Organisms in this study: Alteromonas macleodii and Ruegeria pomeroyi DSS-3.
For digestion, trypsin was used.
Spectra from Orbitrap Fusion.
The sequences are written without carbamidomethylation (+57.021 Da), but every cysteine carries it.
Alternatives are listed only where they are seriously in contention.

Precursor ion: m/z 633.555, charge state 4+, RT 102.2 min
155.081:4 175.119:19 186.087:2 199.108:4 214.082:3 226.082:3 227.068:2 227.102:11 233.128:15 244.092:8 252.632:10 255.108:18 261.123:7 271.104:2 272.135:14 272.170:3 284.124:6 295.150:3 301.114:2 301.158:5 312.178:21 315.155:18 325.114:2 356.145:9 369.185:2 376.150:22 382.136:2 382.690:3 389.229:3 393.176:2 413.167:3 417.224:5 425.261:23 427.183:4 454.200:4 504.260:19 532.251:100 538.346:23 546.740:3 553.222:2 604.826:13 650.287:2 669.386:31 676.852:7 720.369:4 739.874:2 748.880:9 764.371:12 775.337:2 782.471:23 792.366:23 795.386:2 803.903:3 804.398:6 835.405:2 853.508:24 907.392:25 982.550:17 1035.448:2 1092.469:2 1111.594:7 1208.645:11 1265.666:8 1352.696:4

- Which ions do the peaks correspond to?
  y(1) = 175.119, y(2) = 312.178, y(3) = 425.261, y(4) = 538.346, y(5) = 669.386, y(6) = 782.471, y(7) = 853.508, y(8) = 982.550, y(9) = 1111.594, y(10) = 1208.645, y(10) 2+ = 604.826, y(11) = 1265.666, y(12) = 1352.696, y(12) 2+ = 676.852, y(13) 2+ = 720.369, y(14) 2+ = 748.880, b(2) = 272.135, b(3) = 369.185, b(4) = 532.251, b(5) 2+ = 315.155, b(6) = 792.366, b(7) = 907.392, b(7) 2+ = 454.200, b(8) = 1035.448, b(9) = 1092.469, b(9) 2+ = 546.740, b(14) 2+ = 775.337, y(2)-NH3 = 295.150, y(14)-H2O 2+ = 739.874, y(15)-H2O 2+ = 803.903, y(15)-NH3 2+ = 804.398, b(2)-NH3 = 255.108, a(6) = 764.371, int. GP = 155.081, int. QG = 186.087, int. PE-CO = 199.108, int. PE = 227.102, int. PY-CO = 233.128, int. DQ = 244.092, int. PY = 261.123, int. GPE = 284.124, int. DQG = 301.114, int. PEE = 356.145, int. PYD = 376.150, int. GPEE = 413.167, int. RPY = 417.224, int. PEEA = 427.183

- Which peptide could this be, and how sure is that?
  1. DRPYPYDQGSSGPEEALMLLHR, probability 98%